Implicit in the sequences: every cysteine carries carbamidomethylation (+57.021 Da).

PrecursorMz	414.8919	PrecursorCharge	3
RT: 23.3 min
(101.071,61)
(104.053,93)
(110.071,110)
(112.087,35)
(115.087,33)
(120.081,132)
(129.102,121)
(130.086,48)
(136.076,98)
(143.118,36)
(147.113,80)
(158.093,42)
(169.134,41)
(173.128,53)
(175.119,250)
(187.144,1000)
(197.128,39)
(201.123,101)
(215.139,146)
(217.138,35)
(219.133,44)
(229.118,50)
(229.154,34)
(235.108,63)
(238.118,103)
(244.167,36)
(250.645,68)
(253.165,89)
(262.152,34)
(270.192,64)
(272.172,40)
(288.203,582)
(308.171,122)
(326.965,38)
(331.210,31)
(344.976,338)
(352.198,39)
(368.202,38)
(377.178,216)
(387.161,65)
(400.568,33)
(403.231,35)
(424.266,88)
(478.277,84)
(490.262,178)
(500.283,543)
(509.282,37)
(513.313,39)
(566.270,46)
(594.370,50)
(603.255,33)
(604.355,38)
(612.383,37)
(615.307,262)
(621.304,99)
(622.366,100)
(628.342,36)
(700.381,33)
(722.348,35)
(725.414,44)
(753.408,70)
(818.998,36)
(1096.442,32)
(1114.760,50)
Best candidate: LRPGPTMISDR
Probability: 99%
Molecular formula: C52H91N17O16S | Monoisotopic mass: 1241.6550 Da | Matched intensity: 23% | Backbone bonds with an ion: 7 of 10 | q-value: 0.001 | Measured neutral mass: 1241.654 Da
Peaks accounted for:
  104.053 imm M
  112.087 imm R-NH3
  158.093 y(1)-NH3
  175.119 y(1)
  253.165 b(2)-NH3
  270.192 b(2)
  368.202 b(7)-H2O^2
  377.178 y(3)
  424.266 b(4)
  490.262 y(4)
  594.370 a(6)
  604.355 b(6)-H2O
  621.304 y(5)
  622.366 b(6)
  722.348 y(6)
  725.414 a(7)
  753.408 b(7)

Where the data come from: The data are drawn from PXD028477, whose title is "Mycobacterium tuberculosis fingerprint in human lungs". Species listed for the study: Homo sapiens and Mycobacterium tuberculosis H37Rv. Experimental condition: material: exhaled breath condensate; extract: total protein, trypsin digest. Proteolysis: trypsin. What were the spectra measured on? Q Exactive HF-X.